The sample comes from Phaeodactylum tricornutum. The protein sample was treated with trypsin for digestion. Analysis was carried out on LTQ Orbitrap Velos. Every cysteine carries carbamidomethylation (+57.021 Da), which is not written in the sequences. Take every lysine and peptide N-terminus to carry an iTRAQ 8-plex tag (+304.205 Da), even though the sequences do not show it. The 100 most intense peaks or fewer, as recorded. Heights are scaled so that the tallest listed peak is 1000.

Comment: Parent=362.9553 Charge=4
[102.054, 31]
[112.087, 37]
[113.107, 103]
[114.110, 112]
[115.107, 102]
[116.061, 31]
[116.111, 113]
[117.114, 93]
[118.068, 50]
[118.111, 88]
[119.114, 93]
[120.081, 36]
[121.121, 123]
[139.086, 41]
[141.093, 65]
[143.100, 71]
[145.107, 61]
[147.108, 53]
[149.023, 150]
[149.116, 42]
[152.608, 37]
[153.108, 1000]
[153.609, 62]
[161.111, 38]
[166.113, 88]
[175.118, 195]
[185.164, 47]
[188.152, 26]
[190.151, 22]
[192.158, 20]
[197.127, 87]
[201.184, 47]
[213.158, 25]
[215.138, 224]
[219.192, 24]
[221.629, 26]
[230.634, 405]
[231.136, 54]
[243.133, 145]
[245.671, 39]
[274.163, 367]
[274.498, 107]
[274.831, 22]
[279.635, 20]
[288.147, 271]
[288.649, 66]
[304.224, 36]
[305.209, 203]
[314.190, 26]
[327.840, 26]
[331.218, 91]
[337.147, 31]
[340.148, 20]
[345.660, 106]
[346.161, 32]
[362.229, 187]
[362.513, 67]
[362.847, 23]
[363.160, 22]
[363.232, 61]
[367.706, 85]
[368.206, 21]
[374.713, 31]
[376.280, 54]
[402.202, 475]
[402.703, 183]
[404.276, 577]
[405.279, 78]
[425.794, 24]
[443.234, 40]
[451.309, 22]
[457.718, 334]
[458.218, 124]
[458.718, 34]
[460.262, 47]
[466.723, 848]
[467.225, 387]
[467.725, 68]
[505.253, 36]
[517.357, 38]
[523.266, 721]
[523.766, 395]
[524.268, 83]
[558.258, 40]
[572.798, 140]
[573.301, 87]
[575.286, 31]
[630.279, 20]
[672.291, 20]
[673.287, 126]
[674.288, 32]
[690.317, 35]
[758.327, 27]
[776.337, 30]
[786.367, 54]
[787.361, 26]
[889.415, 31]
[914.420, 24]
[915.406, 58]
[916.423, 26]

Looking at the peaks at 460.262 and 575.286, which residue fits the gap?
The match is aspartate (D): gap 115.024, residue mass 115.027.

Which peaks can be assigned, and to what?
y1 +R (175.118); y2 +R (331.218); y2++ (166.113); y3 +E (460.262); y3++ (230.634); y4 +D (575.286); y4++ (288.147); y5 +D (690.317); y5++ (345.660); y6++ +I (402.202); y7++ +E (466.723); y8++ +I (523.266); b1 +V (404.276); b2 +I (517.357); y2-NH3 (314.190); y3-NH3 (443.234); y3-H2O++ (221.629); y4-NH3 (558.258); y4-NH3++ (279.635); y5-NH3 (673.287); y5-NH3++ (337.147); y6-NH3 (786.367); y7-H2O (914.420); y7-NH3 (915.406); y7-H2O++ (457.718); a1 (376.280); internal IE-CO (215.138); internal IE (243.133); imm E (102.054); imm R-NH3 (112.087); cleaved tag (305.209); tag reporter (113.107); tag reporter (114.110); tag reporter (115.107); tag reporter (116.111); tag reporter (117.114); tag reporter (118.111); tag reporter (119.114); tag reporter (121.121); y3++ M+1 (231.136); y4++ M+1 (288.649); y5++ M+1 (346.161); y6++ M+1 (402.703); b1 M+1 (405.279); y7-H2O++ M+1 (458.218); y7-H2O++ M+2 (458.718); y7++ M+1 (467.225); y7++ M+2 (467.725); y8++ M+1 (523.766); y8++ M+2 (524.268); y5-NH3 M+1 (674.288)

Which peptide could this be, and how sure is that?
VIEIDDERR
P(correct): 0.99

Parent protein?
40S ribosomal protein S6 (PHATR_18559, B5Y4X4), residues 15 to 23.

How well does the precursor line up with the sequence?
The theoretical value, m/z 362.9557, yields a relative error of -1.1 ppm.